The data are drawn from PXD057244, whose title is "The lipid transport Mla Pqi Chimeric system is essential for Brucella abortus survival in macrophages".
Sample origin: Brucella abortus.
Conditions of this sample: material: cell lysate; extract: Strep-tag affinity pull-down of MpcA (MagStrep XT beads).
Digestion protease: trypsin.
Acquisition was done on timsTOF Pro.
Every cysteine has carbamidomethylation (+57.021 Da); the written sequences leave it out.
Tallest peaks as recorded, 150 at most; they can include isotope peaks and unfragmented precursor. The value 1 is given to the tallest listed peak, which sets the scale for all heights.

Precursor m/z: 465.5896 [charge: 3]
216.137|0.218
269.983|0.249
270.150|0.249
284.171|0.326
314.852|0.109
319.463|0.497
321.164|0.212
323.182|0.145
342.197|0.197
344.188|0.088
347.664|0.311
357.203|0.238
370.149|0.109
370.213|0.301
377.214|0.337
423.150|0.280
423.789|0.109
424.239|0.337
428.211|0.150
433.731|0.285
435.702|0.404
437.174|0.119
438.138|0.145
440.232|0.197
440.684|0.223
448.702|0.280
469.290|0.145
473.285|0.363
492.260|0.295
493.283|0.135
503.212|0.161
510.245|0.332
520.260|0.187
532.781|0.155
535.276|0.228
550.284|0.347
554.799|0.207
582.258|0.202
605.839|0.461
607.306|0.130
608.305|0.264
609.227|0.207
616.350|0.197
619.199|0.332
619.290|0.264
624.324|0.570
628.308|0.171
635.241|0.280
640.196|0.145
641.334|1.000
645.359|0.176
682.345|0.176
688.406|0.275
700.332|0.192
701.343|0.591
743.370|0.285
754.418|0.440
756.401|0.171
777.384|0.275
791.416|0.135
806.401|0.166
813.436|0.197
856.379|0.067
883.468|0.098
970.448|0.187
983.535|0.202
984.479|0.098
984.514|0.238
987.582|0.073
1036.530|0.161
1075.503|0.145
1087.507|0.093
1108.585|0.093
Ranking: {"IANLTEHFKGHK": "99%"}
Modifications: none
Formula: C63H99N19O17
Share of listed intensity explained: 17%
Bonds covered: 6 of 11
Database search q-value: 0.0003
Source protein: Small ribosomal subunit protein uS15 (rpsO, P0C0Z5)
Ion assignments:
284.17,y2
323.18,y3-H2O
377.21,y6++
469.29,y4
492.26,y8++
616.35,y5
624.32,b6-H2O
641.33,y11++